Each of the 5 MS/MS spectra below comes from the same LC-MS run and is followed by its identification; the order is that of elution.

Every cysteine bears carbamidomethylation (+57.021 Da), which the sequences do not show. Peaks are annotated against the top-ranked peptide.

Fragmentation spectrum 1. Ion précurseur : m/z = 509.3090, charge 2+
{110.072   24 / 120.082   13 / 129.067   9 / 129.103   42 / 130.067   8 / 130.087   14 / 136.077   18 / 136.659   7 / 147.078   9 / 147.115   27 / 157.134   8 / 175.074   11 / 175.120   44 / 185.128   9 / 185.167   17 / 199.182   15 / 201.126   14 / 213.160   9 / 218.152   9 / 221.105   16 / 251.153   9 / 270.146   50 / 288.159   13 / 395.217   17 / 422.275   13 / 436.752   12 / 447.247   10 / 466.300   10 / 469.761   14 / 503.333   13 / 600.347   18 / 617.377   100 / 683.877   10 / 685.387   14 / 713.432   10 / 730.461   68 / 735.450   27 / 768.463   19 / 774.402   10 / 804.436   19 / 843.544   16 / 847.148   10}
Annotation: 175.120 -> y1 | 503.333 -> y4 | 617.377 -> y5 | 730.461 -> y6 | 843.544 -> y7 | 422.275 -> y7^2 | 175.074 -> b2 | 288.159 -> b3 | 600.347 -> y5-NH3 | 713.432 -> y6-NH3 | 270.146 -> b3-H2O | 147.078 -> a2 | 201.126 -> internal SL
Sequence: SSLINSLKR
Confidence in the match: confident, 99%
Competing matches: -
Formula: C43H80N14O14; Share of listed intensity explained: 47%; Bonds covered: 5 of 8

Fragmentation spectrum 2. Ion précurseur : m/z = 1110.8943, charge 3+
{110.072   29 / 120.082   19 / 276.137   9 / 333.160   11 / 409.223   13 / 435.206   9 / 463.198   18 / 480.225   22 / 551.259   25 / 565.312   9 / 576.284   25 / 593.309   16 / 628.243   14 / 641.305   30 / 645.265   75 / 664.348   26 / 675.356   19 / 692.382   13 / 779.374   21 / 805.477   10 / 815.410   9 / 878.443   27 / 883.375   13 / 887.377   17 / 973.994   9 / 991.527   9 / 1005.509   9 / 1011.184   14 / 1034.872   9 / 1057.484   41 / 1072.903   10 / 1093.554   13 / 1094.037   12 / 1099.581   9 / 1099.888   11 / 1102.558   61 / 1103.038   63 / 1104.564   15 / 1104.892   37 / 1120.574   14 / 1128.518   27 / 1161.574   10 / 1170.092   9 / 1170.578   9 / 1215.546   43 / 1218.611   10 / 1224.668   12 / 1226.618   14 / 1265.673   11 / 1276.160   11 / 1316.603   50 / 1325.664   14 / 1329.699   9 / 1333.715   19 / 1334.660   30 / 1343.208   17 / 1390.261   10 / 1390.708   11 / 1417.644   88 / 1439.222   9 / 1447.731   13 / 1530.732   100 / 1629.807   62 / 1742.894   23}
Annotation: 641.305 -> y5 | 887.377 -> y7 | 1057.484 -> y9 | 1128.518 -> y10 | 1215.546 -> y11 | 1316.603 -> y12 | 1417.644 -> y13 | 1530.732 -> y14 | 1629.807 -> y15 | 815.410 -> y15^2 | 1742.894 -> y16 | 973.994 -> y18^2 | 1102.558 -> y20-H2O^2 | 1103.038 -> y20-NH3^2 | 1329.699 -> y24-NH3^2 | 1104.892 -> precursor-H2O^3 | 276.137 -> internal QF | 333.160 -> internal QFG | 480.225 -> internal QFGF | 110.072 -> Imm-H | 120.082 -> Imm-F
Sequence: WQNNLLPSRQFGFIVLTTSAGIMDHEEAR
Confidence in the match: probable, 90%
Competing matches: -
Formula: C148H228N42O44S; Share of listed intensity explained: 53%; Bonds covered: 11 of 28

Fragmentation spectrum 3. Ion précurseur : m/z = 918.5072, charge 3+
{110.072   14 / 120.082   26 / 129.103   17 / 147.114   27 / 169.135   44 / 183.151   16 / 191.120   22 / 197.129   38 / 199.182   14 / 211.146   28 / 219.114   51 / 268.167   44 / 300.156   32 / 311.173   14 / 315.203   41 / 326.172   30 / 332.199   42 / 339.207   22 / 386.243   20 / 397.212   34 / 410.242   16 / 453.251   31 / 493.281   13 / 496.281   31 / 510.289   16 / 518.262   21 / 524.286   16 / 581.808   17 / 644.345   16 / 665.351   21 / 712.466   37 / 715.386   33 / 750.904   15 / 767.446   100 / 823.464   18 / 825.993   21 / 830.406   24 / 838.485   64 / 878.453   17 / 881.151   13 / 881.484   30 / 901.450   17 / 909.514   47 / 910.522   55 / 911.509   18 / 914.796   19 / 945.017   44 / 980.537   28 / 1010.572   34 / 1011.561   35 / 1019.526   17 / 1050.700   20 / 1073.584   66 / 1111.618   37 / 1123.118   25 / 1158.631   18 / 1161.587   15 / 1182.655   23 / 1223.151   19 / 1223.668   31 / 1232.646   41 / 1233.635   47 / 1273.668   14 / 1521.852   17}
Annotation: 147.114 -> y1 | 712.466 -> y6 | 1050.700 -> y9 | 945.017 -> y17^2 | 980.537 -> y18^2 | 1073.584 -> y19^2 | 1123.118 -> y20^2 | 1158.631 -> y21^2 | 211.146 -> b2 | 129.103 -> y1-H2O | 183.151 -> a2 | 110.072 -> Imm-H
Sequence: IPVQAVWAGWGHASENPKLPELLLK
Confidence in the match: probable, 90%
Competing matches: -
Formula: C130H201N33O33; Share of listed intensity explained: 19%; Bonds covered: 9 of 24
Further peaks fit a co-eluting peptide: AFLADPSAFVAAAPVAAATTAAPAAAAAPAK (3+, m/z 918.16): 219.114 -> b2 | 315.203 -> y3 | 332.199 -> b3 | 386.243 -> y4 | 518.262 -> b5 | 767.446 -> y9 | 838.485 -> y10 | 1010.572 -> y12 | 1019.526 -> b10 | 1111.618 -> y13 | 1182.655 -> y14 | 1232.646 -> b13

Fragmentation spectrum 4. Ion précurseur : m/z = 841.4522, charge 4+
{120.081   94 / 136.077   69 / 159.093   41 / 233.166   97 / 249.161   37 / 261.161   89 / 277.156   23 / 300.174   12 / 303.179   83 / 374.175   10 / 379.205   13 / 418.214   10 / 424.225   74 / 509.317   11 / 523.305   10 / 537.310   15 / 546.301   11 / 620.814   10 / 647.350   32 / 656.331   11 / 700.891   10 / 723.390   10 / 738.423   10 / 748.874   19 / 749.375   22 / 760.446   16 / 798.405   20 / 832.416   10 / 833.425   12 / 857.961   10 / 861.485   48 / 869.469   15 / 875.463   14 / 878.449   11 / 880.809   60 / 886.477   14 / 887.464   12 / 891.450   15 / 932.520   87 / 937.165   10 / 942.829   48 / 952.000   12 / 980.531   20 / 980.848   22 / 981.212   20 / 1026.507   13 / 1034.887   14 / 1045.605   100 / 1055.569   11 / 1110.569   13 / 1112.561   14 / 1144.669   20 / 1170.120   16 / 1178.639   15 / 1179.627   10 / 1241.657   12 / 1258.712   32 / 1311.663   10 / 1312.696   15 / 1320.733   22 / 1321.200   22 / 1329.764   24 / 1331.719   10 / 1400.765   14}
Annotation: 303.179 -> y2 | 546.301 -> y4 | 647.350 -> y5 | 760.446 -> y6 | 861.485 -> y7 | 932.520 -> y8 | 1045.605 -> y9 | 523.305 -> y9^2 | 1144.669 -> y10 | 1258.712 -> y11 | 1329.764 -> y12 | 1400.765 -> y13 | 700.891 -> y13^2 | 857.961 -> y16^2 | 886.477 -> y17^2 | 952.000 -> y18^2 | 1179.627 -> y22^2 | 880.809 -> y25^3 | 942.829 -> y26^3 | 980.531 -> y27^3 | 1034.887 -> y28^3 | 261.161 -> b2 | 424.225 -> b3 | 537.310 -> b4 | 723.390 -> b5 | 233.166 -> a2 | 509.317 -> a4 | 249.161 -> internal LY-CO | 277.156 -> internal LY | 300.174 -> internal IW | 120.081 -> Imm-F | 136.077 -> Imm-Y | 159.093 -> Imm-W
Sequence: FLYIWPNARISVMGGEQAANVLATITKDQR
Confidence in the match: confident, 99%
Competing matches: -
Formula: C151H240N42O43S; Share of listed intensity explained: 74%; Bonds covered: 19 of 29

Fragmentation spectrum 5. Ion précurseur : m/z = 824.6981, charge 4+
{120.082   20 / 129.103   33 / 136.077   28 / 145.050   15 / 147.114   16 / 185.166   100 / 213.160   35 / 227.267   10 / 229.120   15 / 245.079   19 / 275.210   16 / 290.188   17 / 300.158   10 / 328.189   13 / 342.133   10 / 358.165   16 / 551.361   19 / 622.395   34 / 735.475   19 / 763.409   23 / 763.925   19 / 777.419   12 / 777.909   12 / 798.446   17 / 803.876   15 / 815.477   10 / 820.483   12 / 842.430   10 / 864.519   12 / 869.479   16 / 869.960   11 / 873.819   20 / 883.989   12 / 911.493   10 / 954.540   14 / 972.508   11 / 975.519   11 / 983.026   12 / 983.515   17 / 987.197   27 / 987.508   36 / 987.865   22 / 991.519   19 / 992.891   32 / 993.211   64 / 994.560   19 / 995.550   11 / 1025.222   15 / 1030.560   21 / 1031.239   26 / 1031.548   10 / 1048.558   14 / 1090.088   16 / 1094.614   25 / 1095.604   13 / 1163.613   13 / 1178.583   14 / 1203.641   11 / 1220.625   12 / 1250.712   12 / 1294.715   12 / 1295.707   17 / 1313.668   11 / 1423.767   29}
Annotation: 147.114 -> y1 | 275.210 -> y2 | 551.361 -> y4 | 622.395 -> y5 | 735.475 -> y6 | 864.519 -> y7 | 213.160 -> b2 | 328.189 -> b3 | 129.103 -> y1-H2O | 185.166 -> a2 | 358.165 -> internal LDE | 136.077 -> Imm-Y
Sequence: VLDELTLTKTDLEM[+15.9949]QIESLNEELAYLKK
Confidence in the match: probable, 90%
Competing matches: -
Formula: C145H243N33O51S; Share of listed intensity explained: 28%; Bonds covered: 8 of 27

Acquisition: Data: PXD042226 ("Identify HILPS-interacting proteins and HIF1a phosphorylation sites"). The sample originates from Homo sapiens. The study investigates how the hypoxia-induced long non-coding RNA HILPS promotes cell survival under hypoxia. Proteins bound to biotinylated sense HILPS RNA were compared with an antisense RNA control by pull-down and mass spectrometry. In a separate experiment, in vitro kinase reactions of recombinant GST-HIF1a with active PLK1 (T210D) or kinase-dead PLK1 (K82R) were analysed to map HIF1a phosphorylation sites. The sample: material: RNA pull-down eluate; treatment: bait: biotinylated sense HILPS RNA. The enzyme used for digestion was trypsin. MS2 spectra: HCD, acquired on Q Exactive.